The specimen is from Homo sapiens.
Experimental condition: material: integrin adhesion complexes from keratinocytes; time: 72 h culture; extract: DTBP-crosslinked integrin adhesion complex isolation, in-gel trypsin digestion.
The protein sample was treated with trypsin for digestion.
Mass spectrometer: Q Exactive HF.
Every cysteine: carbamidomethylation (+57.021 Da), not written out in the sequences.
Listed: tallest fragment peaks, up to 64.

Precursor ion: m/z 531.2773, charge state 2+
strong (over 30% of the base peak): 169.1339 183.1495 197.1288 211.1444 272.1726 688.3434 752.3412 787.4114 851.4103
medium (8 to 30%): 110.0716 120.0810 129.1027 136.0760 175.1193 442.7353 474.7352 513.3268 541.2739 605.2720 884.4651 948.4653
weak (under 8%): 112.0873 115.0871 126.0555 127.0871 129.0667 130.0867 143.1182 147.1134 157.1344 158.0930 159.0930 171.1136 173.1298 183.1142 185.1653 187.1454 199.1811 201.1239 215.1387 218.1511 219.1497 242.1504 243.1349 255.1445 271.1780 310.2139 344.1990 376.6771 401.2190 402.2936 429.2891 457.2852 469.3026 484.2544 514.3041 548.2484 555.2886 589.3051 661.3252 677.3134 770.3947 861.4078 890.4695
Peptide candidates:
1. LPVFGM[Oxidation]EPR: firm, 99%
Mods: oxidation on M6 | Precursor error: +2.3 ppm | Cleavages seen: 8 of 8 | Taxon: Homo sapiens | Precursor neutral mass: 1060.540 Da
Peak labels:
m/z 112.09: R-NH3 immonium
m/z 120.08: F immonium
m/z 158.09: y(1)-NH3
m/z 169.13: int PV-CO
m/z 175.12: y(1)
m/z 183.15: a(2)
m/z 197.13: int PV
m/z 211.14: b(2)
m/z 255.14: y(2)-NH3
m/z 272.17: y(2)
m/z 310.21: b(3)
m/z 344.20: int PVF
m/z 376.68: y(6)^2
m/z 401.22: y(3)
m/z 429.29: a(4)
m/z 442.74: y(8)-CH4SO^2
m/z 457.29: b(4)
m/z 474.74: y(8)^2
m/z 484.25: y(4)-CH4SO
m/z 514.30: b(5)
m/z 541.27: y(5)-CH4SO
m/z 548.25: y(4)
m/z 605.27: y(5)
m/z 688.34: y(6)-CH4SO
m/z 752.34: y(6)
m/z 787.41: y(7)-CH4SO
m/z 851.41: y(7)
m/z 884.47: y(8)-CH4SO
m/z 948.47: y(8)